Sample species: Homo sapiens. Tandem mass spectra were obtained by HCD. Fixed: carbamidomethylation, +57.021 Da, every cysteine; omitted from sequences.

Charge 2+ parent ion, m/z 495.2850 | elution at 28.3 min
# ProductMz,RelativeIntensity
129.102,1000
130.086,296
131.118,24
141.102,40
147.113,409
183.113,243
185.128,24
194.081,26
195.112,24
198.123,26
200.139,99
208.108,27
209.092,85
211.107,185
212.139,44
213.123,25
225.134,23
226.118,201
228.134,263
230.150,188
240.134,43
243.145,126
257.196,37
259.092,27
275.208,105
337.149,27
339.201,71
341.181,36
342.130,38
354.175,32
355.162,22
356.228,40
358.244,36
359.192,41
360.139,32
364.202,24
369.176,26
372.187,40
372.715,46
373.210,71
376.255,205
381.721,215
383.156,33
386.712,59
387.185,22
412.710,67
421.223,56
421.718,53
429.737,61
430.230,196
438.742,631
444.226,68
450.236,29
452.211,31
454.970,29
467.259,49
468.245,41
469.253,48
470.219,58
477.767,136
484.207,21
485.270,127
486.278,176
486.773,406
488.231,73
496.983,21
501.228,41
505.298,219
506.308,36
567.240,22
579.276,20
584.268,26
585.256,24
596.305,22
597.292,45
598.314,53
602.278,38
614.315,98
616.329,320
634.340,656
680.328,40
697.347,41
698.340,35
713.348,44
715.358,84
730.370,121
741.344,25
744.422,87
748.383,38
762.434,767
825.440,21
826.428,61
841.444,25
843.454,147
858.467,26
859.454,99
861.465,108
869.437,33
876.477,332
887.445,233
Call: LNKEETKK, probability 99%
Modifications: none
Elemental formula: C42H76N12O15
Calculated mass: 988.5553 Da
Mass error: +0.1 ppm
Matched intensity: 78%
Bonds covered: 7 of 7
Precursor neutral mass: 988.555 Da
Order not fixed by the main ion series: none
Labelled peaks: 129.102 -> y1-H2O, 130.086 -> y1-NH3, 147.113 -> y1, 200.139 -> a2, 211.107 -> b2-NH3, 212.139 -> internal TK-H2O, 228.134 -> b2, 230.150 -> internal TK, 243.145 -> internal NK, 257.196 -> y2-H2O, 259.092 -> internal EE, 275.208 -> y2, 339.201 -> b3-NH3, 341.181 -> internal ETK-H2O, 342.130 -> internal EET-H2O, 354.175 -> internal NKE-H2O, 356.228 -> b3, 358.244 -> y3-H2O, 359.192 -> internal ETK, 360.139 -> internal EET, 369.176 -> internal KEE-H2O, 372.187 -> internal NKE, 372.715 -> y6-H2O^2, 373.210 -> y6-NH3^2, 376.255 -> y3, 381.721 -> y6^2, 387.185 -> internal KEE, 429.737 -> y7-H2O^2, 430.230 -> y7-NH3^2, 438.742 -> y7^2, 467.259 -> b4-H2O, 468.245 -> b4-NH3, 485.270 -> b4, 486.278 -> parent-H2O^2, 486.773 -> parent-NH3^2, 488.231 -> internal KEET, 501.228 -> internal NKEE, 505.298 -> y4, 596.305 -> b5-H2O, 597.292 -> b5-NH3, 614.315 -> b5, 616.329 -> y5-H2O, 634.340 -> y5, 697.347 -> b6-H2O, 698.340 -> b6-NH3, 715.358 -> b6, 744.422 -> y6-H2O, 762.434 -> y6, 825.440 -> b7-H2O, 826.428 -> b7-NH3, 843.454 -> b7, 858.467 -> y7-H2O, 859.454 -> y7-NH3, 876.477 -> y7